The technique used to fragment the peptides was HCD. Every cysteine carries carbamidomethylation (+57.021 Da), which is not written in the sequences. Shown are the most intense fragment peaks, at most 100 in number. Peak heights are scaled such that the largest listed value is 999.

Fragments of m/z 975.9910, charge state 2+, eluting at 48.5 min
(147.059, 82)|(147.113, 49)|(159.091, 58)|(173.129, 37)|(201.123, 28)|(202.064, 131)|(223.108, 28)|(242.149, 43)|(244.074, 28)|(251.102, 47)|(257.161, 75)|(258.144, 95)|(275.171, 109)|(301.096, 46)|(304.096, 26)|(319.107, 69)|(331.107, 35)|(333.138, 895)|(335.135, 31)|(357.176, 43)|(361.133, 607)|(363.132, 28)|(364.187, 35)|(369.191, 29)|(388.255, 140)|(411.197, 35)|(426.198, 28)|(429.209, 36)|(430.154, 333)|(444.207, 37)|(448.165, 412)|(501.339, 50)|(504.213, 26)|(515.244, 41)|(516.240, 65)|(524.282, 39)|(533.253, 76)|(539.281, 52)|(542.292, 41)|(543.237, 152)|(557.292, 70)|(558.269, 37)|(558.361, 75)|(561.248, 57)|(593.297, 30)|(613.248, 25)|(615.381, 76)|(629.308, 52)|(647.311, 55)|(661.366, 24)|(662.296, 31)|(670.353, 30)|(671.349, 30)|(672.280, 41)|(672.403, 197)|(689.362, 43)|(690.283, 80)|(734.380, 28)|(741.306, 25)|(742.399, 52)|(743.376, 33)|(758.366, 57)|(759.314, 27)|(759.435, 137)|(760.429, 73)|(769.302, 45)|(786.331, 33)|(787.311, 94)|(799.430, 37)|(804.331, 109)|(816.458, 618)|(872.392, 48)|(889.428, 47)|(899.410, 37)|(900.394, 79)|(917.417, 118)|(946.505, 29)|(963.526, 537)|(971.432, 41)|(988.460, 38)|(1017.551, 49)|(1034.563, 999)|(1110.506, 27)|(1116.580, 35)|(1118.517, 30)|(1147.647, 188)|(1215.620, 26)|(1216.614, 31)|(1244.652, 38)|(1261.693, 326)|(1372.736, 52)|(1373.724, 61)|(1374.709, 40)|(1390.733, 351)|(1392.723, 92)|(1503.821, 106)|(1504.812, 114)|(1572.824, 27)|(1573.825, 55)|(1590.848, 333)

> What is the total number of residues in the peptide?
Its length is 18 residues.

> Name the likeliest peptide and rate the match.
[Carbamyl]-MWSIENIAFGSGGGLLQK
Certainty: 0.99
Also possible: nothing close

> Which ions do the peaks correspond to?
1034.563: y(11); 333.138: a(2); 816.458: y(9); 361.133: b(2); 963.526: y(10); 448.165: b(3); 1390.733: y(14); 1590.848: y(16); 430.154: b(3)-H2O; 1261.693: y(13); 672.403: y(7); 1147.647: y(12); 543.237: b(4)-H2O; 388.255: y(3); 759.435: y(8); 917.417: b(7); 1504.812: y(15)+i; 804.331: b(6); 275.171: y(2); 1503.821: y(15); 258.144: y(2)-NH3; 787.311: b(6)-NH3; 147.059: a(1); 900.394: b(7)-NH3; 533.253: a(4); 615.381: y(6); 558.361: y(5); 257.161: y(2)-H2O; 159.091: imm(W); 561.248: b(4); 1573.825: y(16)-NH3; 501.339: y(4); 147.113: y(1); 889.428: a(7); 242.149: internal LQ; 357.176: internal IEN; 971.432: b(8)-NH3; 672.280: b(5)-H2O; 988.460: b(8); 1244.652: y(13)-NH3; 173.129: internal SI-CO; 444.207: internal SIEN; 799.430: y(9)-NH3; 899.410: b(7)-H2O; 946.505: y(10)-NH3; 201.123: internal SI; 1572.824: y(16)-H2O

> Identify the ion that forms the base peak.
It is y(11) at m/z 1034.563: the last 11 residues (AFGSGGGLLQK), charge 1+.

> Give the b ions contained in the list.
b2, b3, b4, b6, b7 and b8.